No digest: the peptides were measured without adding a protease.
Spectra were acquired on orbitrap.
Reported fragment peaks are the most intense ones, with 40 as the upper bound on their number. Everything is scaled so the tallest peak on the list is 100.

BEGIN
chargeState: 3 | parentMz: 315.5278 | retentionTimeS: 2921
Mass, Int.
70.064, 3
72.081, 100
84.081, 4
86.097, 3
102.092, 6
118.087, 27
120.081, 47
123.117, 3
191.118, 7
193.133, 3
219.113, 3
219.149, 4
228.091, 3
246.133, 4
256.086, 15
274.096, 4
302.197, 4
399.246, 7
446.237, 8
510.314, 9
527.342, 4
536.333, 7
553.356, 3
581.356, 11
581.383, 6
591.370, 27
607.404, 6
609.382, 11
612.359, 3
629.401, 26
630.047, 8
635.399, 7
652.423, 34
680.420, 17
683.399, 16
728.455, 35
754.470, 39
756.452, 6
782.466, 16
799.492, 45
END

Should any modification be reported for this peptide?
No, nothing to report.

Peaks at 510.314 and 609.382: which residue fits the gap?
The peaks are 99.068 apart, matching valine (V) with residue mass 99.068.

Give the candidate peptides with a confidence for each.
GPRAKVFAV (high)

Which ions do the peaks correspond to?
72.081 imm(V), 120.081 imm(F), 728.455 a7, 591.370 b6-H2O, 118.087 y1, 609.382 b6, 510.314 b5, 756.452 b7, 84.081 imm(K-NH3), 70.064 imm(P)

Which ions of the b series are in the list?
b5, b6 and b7.

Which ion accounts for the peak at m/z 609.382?
m/z 609.382 is assigned as b6, that is, the first 6 residues (GPRAKV), charge 1+.

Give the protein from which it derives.
Probable glutathione peroxidase 8 (GPX8, Q8TED1), residues 13 to 21.